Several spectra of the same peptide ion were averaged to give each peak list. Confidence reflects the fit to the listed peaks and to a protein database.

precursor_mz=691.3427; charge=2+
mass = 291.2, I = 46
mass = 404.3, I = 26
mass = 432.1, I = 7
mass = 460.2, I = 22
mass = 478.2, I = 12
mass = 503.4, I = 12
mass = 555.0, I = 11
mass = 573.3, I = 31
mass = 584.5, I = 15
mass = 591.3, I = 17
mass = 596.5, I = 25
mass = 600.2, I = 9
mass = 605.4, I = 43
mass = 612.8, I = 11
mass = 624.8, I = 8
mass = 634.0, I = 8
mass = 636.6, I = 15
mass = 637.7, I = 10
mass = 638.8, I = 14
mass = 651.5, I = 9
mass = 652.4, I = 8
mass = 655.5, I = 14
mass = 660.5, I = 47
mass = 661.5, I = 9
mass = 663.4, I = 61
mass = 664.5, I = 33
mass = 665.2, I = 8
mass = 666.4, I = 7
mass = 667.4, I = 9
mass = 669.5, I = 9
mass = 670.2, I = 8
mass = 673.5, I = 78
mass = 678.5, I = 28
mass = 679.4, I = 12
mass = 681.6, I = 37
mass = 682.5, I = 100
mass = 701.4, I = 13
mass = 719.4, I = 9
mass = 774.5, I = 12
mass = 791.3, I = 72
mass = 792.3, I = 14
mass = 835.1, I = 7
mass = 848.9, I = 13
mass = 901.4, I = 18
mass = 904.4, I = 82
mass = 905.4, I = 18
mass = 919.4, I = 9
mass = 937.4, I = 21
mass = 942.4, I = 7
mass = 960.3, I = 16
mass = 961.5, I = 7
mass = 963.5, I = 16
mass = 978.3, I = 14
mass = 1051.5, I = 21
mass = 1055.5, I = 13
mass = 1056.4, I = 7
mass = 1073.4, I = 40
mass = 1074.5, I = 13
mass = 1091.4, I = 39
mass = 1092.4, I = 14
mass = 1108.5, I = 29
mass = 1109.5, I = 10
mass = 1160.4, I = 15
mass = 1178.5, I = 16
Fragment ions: 291.2 y3; 404.3 y4; 503.4 y5; 663.4 y6; 791.3 y7; 904.4 y8; 1051.5 y9; 1108.5 y10; 555.0 y10^2+; 605.4 y11^2+; 634.0 y12^2+; 478.2 b5; 591.3 b6; 719.4 b7; 978.3 b9; 1091.4 b10; 1178.5 b11; 624.8 y12-H2O^2+; 460.2 b5-H2O; 573.3 b6-H2O; 701.4 b7-H2O; 960.3 b9-H2O; 1073.4 b10-H2O; 1160.4 b11-H2O; 682.5 precursor-H2O^2+; 664.5 y6 isotope; 792.3 y7 isotope; 905.4 y8 isotope; 1074.5 b10-H2O isotope; 1092.4 b10 isotope; 1109.5 y10 isotope
Hits: {"DGTGFLQC[+57.0215]VLSGK": 0.99}
Elemental formula: C59H96N16O20S | Calculated mass: 1380.6708 Da | Matched intensity: 63% | Bonds covered: 11 of 12 | From protein: Probable asparagine--tRNA ligase, cytoplasmic (nrs1, O94567) | Residues: 166-178 | Order not fixed by the main ion series: G12-K13

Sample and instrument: Sample: Schizosaccharomyces pombe. Fragmented using CID. Fragment masses are of low resolution, good to about 0.5 m/z.